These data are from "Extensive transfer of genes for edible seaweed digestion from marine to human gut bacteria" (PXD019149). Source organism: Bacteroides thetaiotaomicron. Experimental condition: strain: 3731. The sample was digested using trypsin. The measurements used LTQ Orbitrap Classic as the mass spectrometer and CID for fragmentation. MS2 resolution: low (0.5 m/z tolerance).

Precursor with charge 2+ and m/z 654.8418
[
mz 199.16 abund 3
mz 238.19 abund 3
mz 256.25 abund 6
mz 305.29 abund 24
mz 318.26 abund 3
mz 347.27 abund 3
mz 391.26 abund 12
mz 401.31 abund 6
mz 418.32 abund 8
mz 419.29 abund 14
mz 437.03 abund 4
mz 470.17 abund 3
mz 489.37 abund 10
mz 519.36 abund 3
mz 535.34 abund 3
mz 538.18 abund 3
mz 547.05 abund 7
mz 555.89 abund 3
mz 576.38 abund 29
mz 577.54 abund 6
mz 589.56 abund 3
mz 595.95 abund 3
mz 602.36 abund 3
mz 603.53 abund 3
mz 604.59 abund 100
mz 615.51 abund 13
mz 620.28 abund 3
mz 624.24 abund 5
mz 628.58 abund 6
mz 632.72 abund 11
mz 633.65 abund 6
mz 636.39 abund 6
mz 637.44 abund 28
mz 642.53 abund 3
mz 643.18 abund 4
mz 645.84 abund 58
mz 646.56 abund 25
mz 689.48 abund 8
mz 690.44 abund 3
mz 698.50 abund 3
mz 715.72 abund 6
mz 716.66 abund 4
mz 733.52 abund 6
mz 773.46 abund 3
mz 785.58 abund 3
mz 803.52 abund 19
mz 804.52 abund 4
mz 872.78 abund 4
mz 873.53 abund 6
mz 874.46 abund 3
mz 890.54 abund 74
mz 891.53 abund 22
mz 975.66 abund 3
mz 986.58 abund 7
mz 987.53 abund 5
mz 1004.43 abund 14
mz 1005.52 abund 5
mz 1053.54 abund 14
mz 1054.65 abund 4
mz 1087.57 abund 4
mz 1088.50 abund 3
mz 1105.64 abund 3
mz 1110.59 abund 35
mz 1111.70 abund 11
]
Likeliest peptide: TPGYSNLSAITGK
Reliability: confident
Also possible: none
Mods: none
Elemental formula: C57H93N15O20
Monoisotopic mass: 1307.6721 Da
Error: -2.4 ppm
Explained intensity: 70%
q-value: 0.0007
Organism: Bacteroides thetaiotaomicron
Precursor neutral mass: 1307.669 Da
Assigned peaks: [(604.59, "y12++"), (890.54, "y9"), (645.84, "precursor-H2O++"), (1110.59, "y11"), (576.38, "y6"), (305.29, "y3"), (803.52, "y8"), (1053.54, "y10"), (1004.43, "b10"), (419.29, "b4"), (391.26, "a4"), (1111.70, "y11 13C"), (489.37, "y5"), (418.32, "y4"), (689.48, "y7"), (986.58, "b10-H2O"), (577.54, "y6 13C"), (733.52, "b7"), (256.25, "b3"), (1005.52, "b10 13C"), (804.52, "y8 13C"), (1054.65, "y10 13C"), (1087.57, "b11-H2O"), (602.36, "b6-H2O"), (620.28, "b6"), (199.16, "b2"), (555.89, "y11++"), (690.44, "y7 13C"), (1105.64, "b11"), (785.58, "y8-H2O"), (238.19, "b3-H2O")]